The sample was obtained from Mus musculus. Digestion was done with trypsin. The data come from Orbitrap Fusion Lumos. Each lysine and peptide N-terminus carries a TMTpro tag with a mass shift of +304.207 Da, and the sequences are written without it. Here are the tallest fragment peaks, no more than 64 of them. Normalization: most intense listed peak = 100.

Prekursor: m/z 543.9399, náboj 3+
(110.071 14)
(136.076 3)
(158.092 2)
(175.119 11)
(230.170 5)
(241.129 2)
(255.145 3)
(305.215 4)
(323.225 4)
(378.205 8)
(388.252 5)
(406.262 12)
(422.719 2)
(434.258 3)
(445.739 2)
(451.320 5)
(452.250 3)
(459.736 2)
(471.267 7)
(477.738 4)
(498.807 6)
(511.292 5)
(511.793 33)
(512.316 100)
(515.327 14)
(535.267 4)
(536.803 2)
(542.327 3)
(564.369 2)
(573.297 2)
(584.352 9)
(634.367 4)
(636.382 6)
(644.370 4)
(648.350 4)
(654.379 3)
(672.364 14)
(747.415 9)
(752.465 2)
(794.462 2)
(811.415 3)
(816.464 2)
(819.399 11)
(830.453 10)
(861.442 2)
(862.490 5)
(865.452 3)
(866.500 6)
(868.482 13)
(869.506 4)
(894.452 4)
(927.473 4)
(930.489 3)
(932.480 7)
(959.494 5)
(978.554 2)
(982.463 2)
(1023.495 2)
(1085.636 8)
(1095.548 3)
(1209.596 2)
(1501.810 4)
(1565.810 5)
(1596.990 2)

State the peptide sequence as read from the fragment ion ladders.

The precursor's neutral mass is 1628.798 Da, given m/z 543.9399 and charge 3+.

From the C-terminus, the y series, with water plus one proton (19.018) as its origin:
y1 175.119: +156.101 = R
y? 535.267: +360.148 = an open gap
y? 648.350: +113.083 = L/I
y? 811.415: +163.065 = Y
Delta (MH+ - last y): 818.39 = an open gap

b series, read from the N-terminus, beginning at a proton (1.007):
b1 406.262: +405.255 = T with the terminal +304.21
b3 672.364: +266.102 = possibly E + H (order not shown)
b4 819.399: +147.035 = M(+15.99)
b5 982.463: +163.064 = Y
b6 1095.548: +113.085 = L/I
b7 1209.596: +114.048 = N
How far from the last b ion to MH+ minus water? 402.20 = an open gap

The complement of y 175.119 lies 246.10 from b 1209.596: possibly M(+15.99) + V (order not shown)

The steps fix T[266.102]M[Oxidation]YLN[246.10]R, where a mass stands for residues that they leave open. Any L could be I.

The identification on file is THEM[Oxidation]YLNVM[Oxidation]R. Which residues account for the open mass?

266.102: HE, 266.102 by calculation
246.10: VM[Oxidation], 246.104 by calculation
Calculated mass 1628.798 Da; observed 1628.798 Da.

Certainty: 99%
Interpreted peaks:
  175.119 y1
  535.267 y4
  648.350 y5
  811.415 y6
  406.262 b1
  672.364 b3
  819.399 b4
  982.463 b5
  1095.548 b6
  1209.596 b7
  158.092 y1-NH3
  471.267 y4-CH4SO
  584.352 y5-CH4SO
  747.415 y6-CH4SO
  894.452 y7-CH4SO
  1023.495 y8-CH4SO
  515.327 a2
  644.370 a3
  110.071 immonium H
  136.076 immonium Y
  305.215 whole tag